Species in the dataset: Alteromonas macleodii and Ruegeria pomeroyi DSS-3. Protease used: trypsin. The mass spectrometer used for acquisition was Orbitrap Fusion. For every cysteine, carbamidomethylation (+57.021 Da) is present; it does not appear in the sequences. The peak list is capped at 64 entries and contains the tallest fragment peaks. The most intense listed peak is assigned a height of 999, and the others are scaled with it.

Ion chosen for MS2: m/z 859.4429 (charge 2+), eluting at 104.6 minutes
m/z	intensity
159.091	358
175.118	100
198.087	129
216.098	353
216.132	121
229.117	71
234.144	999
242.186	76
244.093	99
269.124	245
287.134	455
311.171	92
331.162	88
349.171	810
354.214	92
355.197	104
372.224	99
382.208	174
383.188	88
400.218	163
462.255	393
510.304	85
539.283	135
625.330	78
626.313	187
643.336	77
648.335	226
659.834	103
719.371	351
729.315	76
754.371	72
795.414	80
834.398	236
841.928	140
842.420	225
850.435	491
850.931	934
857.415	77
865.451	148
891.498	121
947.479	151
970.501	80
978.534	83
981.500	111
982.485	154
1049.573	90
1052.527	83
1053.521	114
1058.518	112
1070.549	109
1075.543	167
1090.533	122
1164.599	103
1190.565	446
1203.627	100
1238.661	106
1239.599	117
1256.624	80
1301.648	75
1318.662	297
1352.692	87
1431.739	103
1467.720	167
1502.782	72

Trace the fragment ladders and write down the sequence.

Precursor m/z 859.4429, charge 2+, neutral mass 1716.871 Da.

y series | from C-terminus | start H2O + H+ (19.018):
y2 234.144: +215.126 = a mass that would fit K + S
y3 349.171: +115.027 = D
y4 462.255: +113.084 = L/I
y5 648.335: +186.080 = W
y6 719.371: +71.036 = A
y7 834.398: +115.027 = D
y8 947.479: +113.081 = L/I
y9 1075.543: +128.064 = Q
y10 1190.565: +115.022 = D
y11 1318.662: +128.097 = K
y12 1431.739: +113.077 = L/I
y13 1502.782: +71.043 = A
From the last y ion to the intact peptide (MH+): 215.10 = a mass that would fit N + T, or Q + S

b series, read from the N-terminus, beginning at a proton (1.007):
b2 216.098: +215.091 = a mass that would fit N + T, or Q + S
b3 287.134: +71.036 = A
b4 400.218: +113.084 = L/I
b6 643.336: +243.118 = a mass that would fit D + K, or G + W, or R + S
b? 1070.549: +427.213 = an unresolved gap
b? 1256.624: +186.075 = W

Together the steps give [215.091]ALKDQLDAWLD[215.126], with each open stretch written as its mass. Mass does not tell L from I, so L stands for either.

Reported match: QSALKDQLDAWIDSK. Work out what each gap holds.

215.091 Da is QS, whose residues add up to 215.091.
215.126 Da is SK, whose residues add up to 215.127.
Total: 1716.868 Da calculated, 1716.871 Da from the precursor.

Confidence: 99%
Fragment assignments: 159.091 (imm. W); 198.087 (b(2)-H2O); 216.098 (b(2)); 216.132 (y(2)-H2O); 229.117 (int(LD)); 234.144 (y(2)); 242.186 (int(LK)); 244.093 (int(DQ)); 269.124 (b(3)-H2O); 287.134 (b(3)); 331.162 (y(3)-H2O); 349.171 (y(3)); 372.224 (a(4)); 382.208 (b(4)-H2O); 383.188 (b(4)-NH3); 400.218 (b(4)); 462.255 (y(4)); 510.304 (b(5)-H2O); 625.330 (b(6)-H2O); 626.313 (b(6)-NH3); 643.336 (b(6)); 648.335 (y(5)); 659.834 (y(11)++); 719.371 (y(6)); 754.371 (b(7)-NH3); 795.414 (y(14)++); 834.398 (y(7)); 850.435 (precursor-H2O++); 850.931 (precursor-NH3++); 947.479 (y(8)); 981.500 (b(9)-H2O); 982.485 (b(9)-NH3); 1052.527 (b(10)-H2O); 1053.521 (b(10)-NH3); 1058.518 (y(9)-NH3); 1070.549 (b(10)); 1075.543 (y(9)); 1190.565 (y(10)); 1239.599 (b(11)-NH3); 1256.624 (b(11)); 1318.662 (y(11)); 1352.692 (b(12)-NH3); 1431.739 (y(12)); 1467.720 (b(13)-NH3); 1502.782 (y(13))